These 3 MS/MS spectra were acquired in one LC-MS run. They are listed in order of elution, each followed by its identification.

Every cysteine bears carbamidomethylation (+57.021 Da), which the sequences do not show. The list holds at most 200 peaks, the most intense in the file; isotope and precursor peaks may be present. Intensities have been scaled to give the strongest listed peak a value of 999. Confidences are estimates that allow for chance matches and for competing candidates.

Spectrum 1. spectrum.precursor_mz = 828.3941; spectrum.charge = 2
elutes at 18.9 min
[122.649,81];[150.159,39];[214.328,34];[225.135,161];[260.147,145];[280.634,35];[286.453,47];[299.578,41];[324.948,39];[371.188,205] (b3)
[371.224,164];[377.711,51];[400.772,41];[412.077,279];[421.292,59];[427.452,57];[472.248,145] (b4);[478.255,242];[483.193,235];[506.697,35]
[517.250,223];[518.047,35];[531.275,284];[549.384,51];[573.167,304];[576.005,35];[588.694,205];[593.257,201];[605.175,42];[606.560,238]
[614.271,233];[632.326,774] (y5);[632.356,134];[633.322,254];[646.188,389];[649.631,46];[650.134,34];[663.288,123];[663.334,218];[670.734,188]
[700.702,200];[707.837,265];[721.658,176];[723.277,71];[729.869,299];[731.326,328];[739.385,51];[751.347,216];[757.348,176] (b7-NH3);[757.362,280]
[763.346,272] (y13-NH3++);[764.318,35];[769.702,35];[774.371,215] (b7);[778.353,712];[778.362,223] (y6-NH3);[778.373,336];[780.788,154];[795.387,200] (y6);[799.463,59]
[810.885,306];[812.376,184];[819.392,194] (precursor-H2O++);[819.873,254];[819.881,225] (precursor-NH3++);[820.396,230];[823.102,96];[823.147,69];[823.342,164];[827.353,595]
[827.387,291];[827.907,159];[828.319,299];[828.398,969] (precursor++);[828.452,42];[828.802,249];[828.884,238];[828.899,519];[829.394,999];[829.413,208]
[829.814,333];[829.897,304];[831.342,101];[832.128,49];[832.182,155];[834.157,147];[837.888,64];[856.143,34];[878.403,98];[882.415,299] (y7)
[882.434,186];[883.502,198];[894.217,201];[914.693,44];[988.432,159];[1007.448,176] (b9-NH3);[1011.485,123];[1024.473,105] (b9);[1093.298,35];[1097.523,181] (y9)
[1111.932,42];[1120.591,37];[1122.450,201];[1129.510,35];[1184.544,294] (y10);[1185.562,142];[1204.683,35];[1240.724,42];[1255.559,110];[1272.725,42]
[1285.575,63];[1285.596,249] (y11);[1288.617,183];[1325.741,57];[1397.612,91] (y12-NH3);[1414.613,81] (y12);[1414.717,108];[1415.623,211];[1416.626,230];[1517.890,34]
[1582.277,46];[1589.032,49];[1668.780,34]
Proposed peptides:
1. LQETSSQSYVEEQK | 99%
Protein's organism: Homo sapiens

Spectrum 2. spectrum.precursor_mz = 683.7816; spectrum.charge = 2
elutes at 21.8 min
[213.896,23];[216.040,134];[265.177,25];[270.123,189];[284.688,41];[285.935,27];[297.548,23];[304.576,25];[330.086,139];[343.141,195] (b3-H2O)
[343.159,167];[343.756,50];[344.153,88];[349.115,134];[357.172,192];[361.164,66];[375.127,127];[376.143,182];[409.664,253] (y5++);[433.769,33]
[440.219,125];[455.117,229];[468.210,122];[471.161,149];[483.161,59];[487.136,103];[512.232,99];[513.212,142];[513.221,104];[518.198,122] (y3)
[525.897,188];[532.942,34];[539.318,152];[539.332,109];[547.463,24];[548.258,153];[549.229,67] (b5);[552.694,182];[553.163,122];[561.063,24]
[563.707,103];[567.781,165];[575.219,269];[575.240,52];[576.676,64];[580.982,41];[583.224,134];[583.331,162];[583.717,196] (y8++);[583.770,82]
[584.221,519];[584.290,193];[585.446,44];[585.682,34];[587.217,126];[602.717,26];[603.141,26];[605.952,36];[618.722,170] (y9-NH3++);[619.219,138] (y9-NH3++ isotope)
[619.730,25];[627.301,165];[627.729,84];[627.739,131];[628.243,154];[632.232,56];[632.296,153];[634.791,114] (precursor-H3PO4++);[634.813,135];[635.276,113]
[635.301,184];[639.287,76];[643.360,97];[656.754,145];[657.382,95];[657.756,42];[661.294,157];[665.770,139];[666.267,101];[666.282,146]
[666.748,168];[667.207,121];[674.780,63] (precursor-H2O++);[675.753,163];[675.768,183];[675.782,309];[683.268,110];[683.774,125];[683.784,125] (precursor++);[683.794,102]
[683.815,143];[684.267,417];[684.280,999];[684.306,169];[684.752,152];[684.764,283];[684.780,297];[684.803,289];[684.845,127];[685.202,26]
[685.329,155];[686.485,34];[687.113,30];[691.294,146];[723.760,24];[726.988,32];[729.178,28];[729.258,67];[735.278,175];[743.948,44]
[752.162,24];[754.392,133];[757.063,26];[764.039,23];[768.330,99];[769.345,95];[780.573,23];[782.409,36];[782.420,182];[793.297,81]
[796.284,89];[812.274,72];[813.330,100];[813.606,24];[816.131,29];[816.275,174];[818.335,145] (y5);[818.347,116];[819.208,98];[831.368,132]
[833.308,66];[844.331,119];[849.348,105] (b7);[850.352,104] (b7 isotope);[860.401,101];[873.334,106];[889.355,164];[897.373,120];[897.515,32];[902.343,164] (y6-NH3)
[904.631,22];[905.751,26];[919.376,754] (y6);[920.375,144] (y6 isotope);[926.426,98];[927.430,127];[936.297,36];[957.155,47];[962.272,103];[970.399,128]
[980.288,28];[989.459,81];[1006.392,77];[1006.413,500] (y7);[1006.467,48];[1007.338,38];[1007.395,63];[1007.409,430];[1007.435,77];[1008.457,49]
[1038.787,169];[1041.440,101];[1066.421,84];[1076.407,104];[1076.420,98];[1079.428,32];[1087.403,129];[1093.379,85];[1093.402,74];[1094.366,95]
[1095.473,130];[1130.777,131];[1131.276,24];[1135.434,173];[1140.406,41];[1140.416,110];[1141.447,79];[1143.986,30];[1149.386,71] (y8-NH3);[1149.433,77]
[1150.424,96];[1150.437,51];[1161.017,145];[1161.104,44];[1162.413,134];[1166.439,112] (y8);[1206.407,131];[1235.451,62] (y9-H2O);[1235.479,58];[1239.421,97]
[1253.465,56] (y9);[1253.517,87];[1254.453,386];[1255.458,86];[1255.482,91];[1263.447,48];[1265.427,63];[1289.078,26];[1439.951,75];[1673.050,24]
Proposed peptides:
1. LSCSTWNY[Phospho]QK | 99%
Protein's organism: Homo sapiens

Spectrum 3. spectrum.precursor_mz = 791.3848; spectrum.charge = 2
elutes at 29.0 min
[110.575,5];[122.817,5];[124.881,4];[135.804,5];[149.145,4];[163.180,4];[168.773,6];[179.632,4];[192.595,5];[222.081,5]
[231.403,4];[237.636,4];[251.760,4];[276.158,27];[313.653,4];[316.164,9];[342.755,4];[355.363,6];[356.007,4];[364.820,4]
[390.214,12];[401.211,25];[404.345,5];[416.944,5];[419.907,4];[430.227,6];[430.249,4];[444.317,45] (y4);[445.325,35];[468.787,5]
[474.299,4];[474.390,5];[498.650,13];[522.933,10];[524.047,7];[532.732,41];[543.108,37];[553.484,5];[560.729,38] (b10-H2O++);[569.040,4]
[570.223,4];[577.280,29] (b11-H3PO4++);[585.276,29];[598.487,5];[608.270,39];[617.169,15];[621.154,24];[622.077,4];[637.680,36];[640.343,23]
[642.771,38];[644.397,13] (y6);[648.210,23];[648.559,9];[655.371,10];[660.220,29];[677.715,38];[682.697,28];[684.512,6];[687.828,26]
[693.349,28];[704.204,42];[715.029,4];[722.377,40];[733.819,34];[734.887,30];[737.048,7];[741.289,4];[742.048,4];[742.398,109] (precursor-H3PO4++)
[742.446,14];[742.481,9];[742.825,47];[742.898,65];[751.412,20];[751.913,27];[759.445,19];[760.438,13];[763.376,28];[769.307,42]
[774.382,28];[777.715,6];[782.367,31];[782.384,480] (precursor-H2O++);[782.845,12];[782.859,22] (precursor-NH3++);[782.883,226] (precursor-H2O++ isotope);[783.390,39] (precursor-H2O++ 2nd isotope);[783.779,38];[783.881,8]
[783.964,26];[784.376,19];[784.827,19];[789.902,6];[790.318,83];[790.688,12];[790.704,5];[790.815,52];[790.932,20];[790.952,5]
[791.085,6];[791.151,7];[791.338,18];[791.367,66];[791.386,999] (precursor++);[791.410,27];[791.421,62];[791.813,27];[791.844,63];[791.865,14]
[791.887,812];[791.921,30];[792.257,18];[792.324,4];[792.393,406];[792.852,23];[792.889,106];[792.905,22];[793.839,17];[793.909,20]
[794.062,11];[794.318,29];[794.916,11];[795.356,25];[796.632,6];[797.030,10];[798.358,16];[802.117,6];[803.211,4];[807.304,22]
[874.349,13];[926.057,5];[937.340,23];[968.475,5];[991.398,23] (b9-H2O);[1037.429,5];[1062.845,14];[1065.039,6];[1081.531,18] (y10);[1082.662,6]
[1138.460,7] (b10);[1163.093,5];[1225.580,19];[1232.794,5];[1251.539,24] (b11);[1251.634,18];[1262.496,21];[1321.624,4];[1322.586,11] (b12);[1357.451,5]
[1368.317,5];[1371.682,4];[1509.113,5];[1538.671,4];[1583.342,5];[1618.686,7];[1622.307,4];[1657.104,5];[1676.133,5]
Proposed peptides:
1. ESQRS[Phospho]GNVAELALK | 85%
2. ES[Phospho]QRSGNVAELALK | 5%
The doubt is over which residue is modified.
Protein's organism: Homo sapiens

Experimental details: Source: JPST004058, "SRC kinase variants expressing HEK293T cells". Biological source: Homo sapiens. Sample details: strain: HEK293T; material: cell lysate; extract: TiO2 phosphopeptide enrichment. Proteins were proteolysed with trypsin.